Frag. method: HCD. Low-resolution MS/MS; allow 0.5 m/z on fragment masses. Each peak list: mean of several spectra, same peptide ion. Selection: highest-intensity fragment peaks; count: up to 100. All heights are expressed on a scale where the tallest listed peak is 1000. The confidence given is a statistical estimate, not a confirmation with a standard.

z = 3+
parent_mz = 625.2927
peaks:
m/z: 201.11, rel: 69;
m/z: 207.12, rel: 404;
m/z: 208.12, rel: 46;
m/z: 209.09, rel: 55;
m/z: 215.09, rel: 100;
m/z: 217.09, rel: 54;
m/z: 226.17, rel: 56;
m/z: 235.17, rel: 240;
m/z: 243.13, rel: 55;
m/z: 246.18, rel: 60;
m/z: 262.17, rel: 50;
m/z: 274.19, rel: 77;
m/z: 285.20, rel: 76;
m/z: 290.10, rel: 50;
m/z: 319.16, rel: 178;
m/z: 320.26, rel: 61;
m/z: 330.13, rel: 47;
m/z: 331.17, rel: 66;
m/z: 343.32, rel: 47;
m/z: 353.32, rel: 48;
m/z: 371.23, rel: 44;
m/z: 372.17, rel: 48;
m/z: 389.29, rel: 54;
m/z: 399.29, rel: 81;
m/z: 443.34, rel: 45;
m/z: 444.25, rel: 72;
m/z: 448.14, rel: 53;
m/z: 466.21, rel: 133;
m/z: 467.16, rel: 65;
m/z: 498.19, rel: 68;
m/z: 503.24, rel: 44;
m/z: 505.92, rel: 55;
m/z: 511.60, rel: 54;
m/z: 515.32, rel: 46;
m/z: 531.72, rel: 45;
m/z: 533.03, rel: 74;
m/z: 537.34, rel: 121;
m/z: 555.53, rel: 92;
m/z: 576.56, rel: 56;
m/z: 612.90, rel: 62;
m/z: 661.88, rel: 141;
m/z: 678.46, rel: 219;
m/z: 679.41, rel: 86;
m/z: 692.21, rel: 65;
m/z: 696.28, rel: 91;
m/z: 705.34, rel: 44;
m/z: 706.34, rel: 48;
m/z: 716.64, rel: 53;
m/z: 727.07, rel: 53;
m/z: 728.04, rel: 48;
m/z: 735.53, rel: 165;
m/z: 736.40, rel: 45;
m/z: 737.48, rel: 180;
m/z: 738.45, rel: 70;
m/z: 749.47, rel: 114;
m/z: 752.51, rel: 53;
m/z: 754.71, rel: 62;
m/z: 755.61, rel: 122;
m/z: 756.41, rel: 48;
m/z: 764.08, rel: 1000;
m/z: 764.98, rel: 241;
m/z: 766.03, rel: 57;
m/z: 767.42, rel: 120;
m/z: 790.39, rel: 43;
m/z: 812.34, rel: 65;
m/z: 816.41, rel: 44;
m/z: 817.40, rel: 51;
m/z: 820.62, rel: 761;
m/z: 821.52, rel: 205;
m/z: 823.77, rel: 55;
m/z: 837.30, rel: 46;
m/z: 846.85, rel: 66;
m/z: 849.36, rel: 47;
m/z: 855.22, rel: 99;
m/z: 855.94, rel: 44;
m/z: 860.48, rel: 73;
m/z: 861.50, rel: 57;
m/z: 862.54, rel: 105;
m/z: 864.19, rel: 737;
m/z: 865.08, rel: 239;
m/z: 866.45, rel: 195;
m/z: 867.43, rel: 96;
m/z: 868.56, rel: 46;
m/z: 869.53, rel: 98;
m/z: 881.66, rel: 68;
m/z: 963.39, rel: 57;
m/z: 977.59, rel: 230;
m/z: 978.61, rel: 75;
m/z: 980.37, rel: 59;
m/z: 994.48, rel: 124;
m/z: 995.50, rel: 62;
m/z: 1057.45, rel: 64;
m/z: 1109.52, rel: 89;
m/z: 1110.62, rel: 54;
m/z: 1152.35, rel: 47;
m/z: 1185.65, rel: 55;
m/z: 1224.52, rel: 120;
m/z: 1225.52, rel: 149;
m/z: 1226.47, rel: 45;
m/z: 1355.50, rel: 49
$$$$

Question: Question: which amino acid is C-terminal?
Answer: Lysine (K).

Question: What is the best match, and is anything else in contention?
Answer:
#1 FSLGNMDDKELSAFGDK | 0.99

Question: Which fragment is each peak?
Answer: 764.08 y14++; 820.62 y15++; 864.19 y16++; 207.12 a2; 235.17 b2; 977.59 y9-NH3; 678.46 y12++; 866.45 y8; 737.48 y7; 319.16 y3; 735.53 y13++; 466.21 y4; 994.48 y9; 537.34 y5; 1224.52 y11; 867.43 y8 iso1; 555.53 y10++; 696.28 b13-NH3++ or b13-H2O++; 1109.52 y10; 978.61 y9-NH3 iso1; 738.45 y7 iso1; 995.50 y9 iso1; 612.90 y11++; 217.09 b2-H2O; 1110.62 y10 iso1; 262.17 y2; 1355.50 y12

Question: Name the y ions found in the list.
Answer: y2, y3, y4, y5, y7, y8, y9, y10, y11, y12, y13, y14, y15 and y16.